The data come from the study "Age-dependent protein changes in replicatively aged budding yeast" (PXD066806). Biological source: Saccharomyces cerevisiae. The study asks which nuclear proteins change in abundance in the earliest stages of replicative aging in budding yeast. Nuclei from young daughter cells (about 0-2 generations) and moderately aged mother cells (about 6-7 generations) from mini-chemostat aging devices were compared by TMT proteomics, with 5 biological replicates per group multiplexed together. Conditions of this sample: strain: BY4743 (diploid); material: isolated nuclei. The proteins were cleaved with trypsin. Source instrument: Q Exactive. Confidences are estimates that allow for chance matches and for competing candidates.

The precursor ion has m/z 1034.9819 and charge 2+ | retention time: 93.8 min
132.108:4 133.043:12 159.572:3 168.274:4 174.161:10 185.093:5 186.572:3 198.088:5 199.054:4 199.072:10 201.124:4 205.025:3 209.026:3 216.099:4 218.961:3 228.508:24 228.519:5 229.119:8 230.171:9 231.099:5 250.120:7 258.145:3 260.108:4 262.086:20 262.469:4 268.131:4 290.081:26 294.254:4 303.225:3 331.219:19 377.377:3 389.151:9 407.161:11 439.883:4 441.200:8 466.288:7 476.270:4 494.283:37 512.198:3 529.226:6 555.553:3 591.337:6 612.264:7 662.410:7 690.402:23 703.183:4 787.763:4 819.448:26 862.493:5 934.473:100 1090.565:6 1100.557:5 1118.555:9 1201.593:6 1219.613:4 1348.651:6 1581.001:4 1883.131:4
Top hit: [TMT6plex]-TYPVEDPSTENTVC[Carbamidomethyl]EV
P(correct): 99%
Mods: a TMT 6/10/11-plex tag on the N-terminus and carbamidomethylation on C14 | Theoretical neutral mass: 2067.9510 Da | Error: -0.8 ppm | Intensity explained: 74% | Backbone bonds with an ion: 10 of 15 | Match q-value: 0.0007 | Protein: Magnesium-activated aldehyde dehydrogenase, cytosolic (ALD6, P54115) | Species: Saccharomyces cerevisiae | Precursor neutral mass: 2067.949 Da
Marked peaks: 133.043: imm. C(cam); 185.093: PS internal; 198.088: NT-H2O internal; 201.124: TV internal; 216.099: NT internal; 229.119: y2-H2O+; 230.171: cleaved tag; 231.099: TE internal; 260.108: VC[Carbamidomethyl] internal; 262.086: C[Carbamidomethyl]E-CO internal; 290.081: C[Carbamidomethyl]E internal; 303.225: a1+; 331.219: b1+; 389.151: y3-H2O+; 407.161: y3+; 441.200: PVED internal; 466.288: a2+; 476.270: b2-H2O+; 494.283: b2+; 529.226: PSTEN internal; 591.337: b3+; 662.410: a4+; 690.402: b4+; 819.448: b5+; 934.473: b6+; 1090.565: a8+; 1100.557: b8-H2O+; 1118.555: b8+; 1201.593: b9-H2O+; 1219.613: b9+; 1348.651: b10+